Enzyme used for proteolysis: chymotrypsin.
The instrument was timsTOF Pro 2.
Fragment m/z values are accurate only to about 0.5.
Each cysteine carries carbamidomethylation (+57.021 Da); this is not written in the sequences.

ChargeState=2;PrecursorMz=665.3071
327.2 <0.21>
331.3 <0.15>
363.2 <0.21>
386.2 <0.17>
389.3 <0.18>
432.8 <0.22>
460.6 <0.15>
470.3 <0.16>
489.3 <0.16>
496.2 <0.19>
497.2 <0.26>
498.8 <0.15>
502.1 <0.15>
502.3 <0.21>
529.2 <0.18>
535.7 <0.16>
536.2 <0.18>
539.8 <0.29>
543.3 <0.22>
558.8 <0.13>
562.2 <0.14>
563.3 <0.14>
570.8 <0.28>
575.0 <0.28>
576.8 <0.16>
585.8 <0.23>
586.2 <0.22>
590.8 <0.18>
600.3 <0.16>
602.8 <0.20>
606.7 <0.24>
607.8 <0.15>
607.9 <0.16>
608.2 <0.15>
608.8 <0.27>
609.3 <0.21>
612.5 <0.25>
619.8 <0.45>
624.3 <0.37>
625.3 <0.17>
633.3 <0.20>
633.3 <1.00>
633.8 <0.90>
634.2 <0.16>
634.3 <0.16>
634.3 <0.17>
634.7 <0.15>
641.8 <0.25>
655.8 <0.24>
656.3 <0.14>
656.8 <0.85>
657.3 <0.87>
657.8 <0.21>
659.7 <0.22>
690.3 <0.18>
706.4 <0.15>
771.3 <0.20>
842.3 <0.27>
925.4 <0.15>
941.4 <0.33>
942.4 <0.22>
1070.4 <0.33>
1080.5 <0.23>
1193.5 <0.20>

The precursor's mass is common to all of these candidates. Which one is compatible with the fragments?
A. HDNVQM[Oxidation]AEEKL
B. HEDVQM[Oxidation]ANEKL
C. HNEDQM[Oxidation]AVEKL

C fits best.

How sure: high
Ion assignments:
389.3: y(3)
706.4: y(6)
539.8: y(9)++
496.2: b(4)
624.3: b(5)
771.3: b(6)
842.3: b(7)
941.4: b(8)
1070.4: b(9)
470.3: y(4)-H2O
363.2: b(3)-H2O
656.3: precursor-H2O++
625.3: b(5) iso1
942.4: b(8) iso1